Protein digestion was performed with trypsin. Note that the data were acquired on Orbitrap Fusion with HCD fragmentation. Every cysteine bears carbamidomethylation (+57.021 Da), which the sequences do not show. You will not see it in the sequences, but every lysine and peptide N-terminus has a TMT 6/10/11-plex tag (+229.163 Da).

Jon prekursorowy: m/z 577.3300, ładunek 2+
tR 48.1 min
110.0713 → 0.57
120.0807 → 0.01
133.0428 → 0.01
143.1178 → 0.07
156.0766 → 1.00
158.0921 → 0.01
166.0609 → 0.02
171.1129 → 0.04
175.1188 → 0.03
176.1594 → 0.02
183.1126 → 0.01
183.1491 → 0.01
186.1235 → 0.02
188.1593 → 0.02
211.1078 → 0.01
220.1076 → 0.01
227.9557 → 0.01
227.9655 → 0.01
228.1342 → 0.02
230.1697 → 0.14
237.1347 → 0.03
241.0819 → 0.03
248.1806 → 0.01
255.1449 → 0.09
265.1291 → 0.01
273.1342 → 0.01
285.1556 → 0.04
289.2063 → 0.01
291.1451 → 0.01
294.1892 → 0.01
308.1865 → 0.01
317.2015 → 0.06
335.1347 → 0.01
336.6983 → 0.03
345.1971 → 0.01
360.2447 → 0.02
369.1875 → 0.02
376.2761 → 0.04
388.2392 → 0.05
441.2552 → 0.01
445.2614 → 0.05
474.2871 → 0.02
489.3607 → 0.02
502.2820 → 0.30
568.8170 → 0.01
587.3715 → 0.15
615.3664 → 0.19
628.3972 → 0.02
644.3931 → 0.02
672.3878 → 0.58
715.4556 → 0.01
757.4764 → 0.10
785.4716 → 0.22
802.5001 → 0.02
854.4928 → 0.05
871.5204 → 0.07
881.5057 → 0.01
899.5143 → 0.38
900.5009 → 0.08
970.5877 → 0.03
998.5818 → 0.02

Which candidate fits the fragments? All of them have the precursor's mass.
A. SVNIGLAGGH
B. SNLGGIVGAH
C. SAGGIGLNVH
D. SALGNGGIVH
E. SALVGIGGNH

C

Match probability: 99%
Fragment ions: immonium H at 110.07, int. GI-CO at 143.12, y1 at 156.08, int. GI at 171.11, int. LN at 228.13, tag ion at 230.17, y2-H2O at 237.13, y2 at 255.14, int. GLN at 285.16, a1 at 289.21, b1 at 317.20, a2 at 360.24, y3 at 369.19, b2 at 388.24, b3 at 445.26, a4 at 474.29, b4 at 502.28, p-NH3 2+ at 568.82, a5 at 587.37, b5 at 615.37, a6 at 644.39, b6 at 672.39, a7 at 757.48, b7 at 785.47, a8 at 871.52, b8-H2O at 881.51, b8 at 899.51, a9 at 970.59, b9 at 998.58